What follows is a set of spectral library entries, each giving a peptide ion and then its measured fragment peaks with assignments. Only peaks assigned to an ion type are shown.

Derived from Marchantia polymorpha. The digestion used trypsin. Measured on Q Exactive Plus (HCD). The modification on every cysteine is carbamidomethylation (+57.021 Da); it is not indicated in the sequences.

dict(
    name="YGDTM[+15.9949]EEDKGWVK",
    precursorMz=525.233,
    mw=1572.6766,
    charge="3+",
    mz=[102.056, 129.102, 130.086, 136.076, 147.113, 159.092, 193.097, 221.092, 244.109, 246.181, 249.090, 274.101, 489.282, 537.267, 569.270, 587.789, 610.786, 617.376, 619.788, 645.307, 668.295, 673.814, 677.302, 696.806, 705.813, 732.408, 861.444, 972.482, 990.490],
    intensity=[28, 108, 82, 1000, 141, 27, 52, 56, 19, 60, 19, 14, 40, 27, 39, 41, 18, 37, 89, 36, 17, 111, 48, 38, 162, 20, 28, 16, 47],
    assignment=["Imm-E", "y1-H2O", "y1-NH3", "Imm-Y", "y1", "Imm-W", "a2", "b2", "internal GW", "y2", "internal TM[+15.9949]", "internal GDT", "y4", "y9-CH4SO++", "y9++", "y10-CH4SO++", "y10-H2O++", "y5", "y10++", "y11-CH4SO++", "y11-H2O++", "y12-CH4SO++", "y11++", "y12-H2O++", "y12++", "y6", "y7", "y8-H2O", "y8"]
)
Estimated probability: 99%

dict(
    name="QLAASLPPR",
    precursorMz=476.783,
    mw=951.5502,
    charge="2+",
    mz=[101.071, 112.087, 175.119, 214.155, 224.139, 225.122, 242.149, 296.160, 313.187, 352.198, 369.224, 467.779, 482.310, 569.339, 640.375, 711.414],
    intensity=[119, 101, 583, 373, 291, 106, 349, 287, 142, 141, 782, 513, 174, 514, 381, 1000],
    assignment=["a1", "Imm-R-NH3", "y1", "a2", "b2-H2O", "b2-NH3", "b2", "b3-NH3", "b3", "y3-NH3", "y3", "parent-H2O++", "y4", "y5", "y6", "y7"]
)
Estimated probability: 99%

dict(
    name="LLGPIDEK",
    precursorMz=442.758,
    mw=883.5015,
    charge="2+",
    mz=[127.086, 129.102, 130.087, 147.113, 155.081, 183.149, 199.180, 211.144, 227.175, 245.077, 258.145, 268.166, 276.155, 284.196, 301.162, 326.170, 329.673, 373.170, 383.192, 391.181, 433.756, 455.213, 504.264, 601.319, 640.328, 658.339, 771.423],
    intensity=[59, 52, 17, 50, 84, 53, 943, 20, 210, 13, 112, 53, 176, 29, 84, 68, 29, 21, 106, 197, 11, 14, 33, 134, 51, 1000, 241],
    assignment=["internal GP-CO", "y1-H2O", "y1-NH3", "y1", "internal GP", "internal PI-CO", "a2", "internal PI", "b2", "internal DE", "y2-H2O", "internal LGP", "y2", "b3", "y5++", "internal PID", "y6++", "y3-H2O", "internal GPID", "y3", "parent-H2O++", "internal PIDE", "y4", "y5", "y6-H2O", "y6", "y7"]
)
Estimated probability: 99%